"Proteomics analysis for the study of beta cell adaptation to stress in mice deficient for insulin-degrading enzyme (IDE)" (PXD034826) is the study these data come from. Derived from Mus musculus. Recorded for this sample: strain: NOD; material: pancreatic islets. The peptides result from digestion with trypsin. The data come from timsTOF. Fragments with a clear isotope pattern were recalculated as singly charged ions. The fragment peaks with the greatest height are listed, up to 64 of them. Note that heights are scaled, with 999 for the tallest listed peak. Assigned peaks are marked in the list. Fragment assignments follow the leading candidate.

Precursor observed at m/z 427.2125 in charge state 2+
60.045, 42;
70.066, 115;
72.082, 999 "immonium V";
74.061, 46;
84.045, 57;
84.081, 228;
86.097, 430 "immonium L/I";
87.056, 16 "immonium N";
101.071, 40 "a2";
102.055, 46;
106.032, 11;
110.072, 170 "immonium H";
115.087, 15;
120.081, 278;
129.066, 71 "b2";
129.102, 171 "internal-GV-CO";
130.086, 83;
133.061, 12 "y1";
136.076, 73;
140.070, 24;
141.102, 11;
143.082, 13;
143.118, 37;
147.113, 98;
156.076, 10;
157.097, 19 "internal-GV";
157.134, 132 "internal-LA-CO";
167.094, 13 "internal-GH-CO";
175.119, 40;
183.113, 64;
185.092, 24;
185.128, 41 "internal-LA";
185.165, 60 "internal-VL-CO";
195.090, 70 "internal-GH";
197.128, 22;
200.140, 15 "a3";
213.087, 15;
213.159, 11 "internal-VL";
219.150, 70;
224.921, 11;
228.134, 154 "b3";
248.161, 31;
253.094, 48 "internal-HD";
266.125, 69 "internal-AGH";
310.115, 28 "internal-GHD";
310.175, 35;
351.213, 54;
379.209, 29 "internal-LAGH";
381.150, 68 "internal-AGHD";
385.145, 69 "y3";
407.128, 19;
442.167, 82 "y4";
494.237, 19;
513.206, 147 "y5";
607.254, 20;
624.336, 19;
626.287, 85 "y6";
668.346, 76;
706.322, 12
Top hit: AGVLAGHDN (0.99)
Chemical formula: C35H56N12O13
Theoretical neutral mass: 852.4090 Da
Explained intensity: 64%
Backbone bonds with an ion: 6 of 8
Measured neutral mass: 852.410 Da
Cleavage: one end was not made by the enzyme
Order not shown by the fragments: A1-G2, H7-D8